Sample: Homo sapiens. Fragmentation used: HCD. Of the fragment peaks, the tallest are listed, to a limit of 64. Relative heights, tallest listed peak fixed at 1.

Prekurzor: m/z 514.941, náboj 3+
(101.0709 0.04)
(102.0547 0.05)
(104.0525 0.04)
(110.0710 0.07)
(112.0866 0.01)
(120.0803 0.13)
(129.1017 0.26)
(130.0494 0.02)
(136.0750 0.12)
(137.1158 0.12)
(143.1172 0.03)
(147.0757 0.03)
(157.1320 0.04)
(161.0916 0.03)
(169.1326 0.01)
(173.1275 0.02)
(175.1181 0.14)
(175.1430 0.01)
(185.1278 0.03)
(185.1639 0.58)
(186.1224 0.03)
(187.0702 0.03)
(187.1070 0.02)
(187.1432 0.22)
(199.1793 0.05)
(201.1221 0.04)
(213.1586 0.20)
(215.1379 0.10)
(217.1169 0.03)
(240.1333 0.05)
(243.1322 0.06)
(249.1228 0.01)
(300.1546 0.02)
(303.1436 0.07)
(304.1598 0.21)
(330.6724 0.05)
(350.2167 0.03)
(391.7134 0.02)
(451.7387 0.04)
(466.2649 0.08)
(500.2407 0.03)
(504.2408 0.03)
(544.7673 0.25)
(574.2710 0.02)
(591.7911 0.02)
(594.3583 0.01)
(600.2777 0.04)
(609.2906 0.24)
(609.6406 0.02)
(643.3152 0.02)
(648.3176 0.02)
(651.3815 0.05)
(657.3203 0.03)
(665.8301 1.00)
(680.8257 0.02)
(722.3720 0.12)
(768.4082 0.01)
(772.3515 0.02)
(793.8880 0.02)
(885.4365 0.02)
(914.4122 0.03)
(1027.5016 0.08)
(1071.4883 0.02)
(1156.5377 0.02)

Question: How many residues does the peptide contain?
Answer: Number of residues: 13.

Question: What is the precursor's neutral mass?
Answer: By the relation M = (m/z − 1.00728) × 3, M is 1541.801 Da.

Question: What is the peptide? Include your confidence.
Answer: VILEGELERAEER (secure)

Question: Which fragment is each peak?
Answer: 102.05: E immonium; 112.09: R-NH3 immonium; 175.12: y1; 185.16: a2; 187.07: EG internal; 213.16: b2; 215.14: LE-CO internal; 243.13: LE internal; 300.15: LEG internal; 304.16: y2; 330.67: y5²⁺; 451.74: y7²⁺; 504.24: y4; 544.77: y9²⁺; 600.28: y10-H2O²⁺; 609.29: y10²⁺; 643.32: y5-NH3; 657.32: y11-NH3²⁺; 665.83: y11²⁺; 722.37: y12²⁺; 772.35: y6-NH3; 885.44: y7-NH3

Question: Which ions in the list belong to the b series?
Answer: b2.

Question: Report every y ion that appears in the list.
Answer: y1, y2, y4, y5, y7, y9, y10, y11 and y12.

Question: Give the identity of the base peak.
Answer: At m/z 665.8301 the ion is y11²⁺, which denotes the last 11 residues (LEGELERAEER), charge 2+.

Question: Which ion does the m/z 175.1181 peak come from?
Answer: Assignment for m/z 175.1181: y1, i.e. the last residue (R), charge 1+.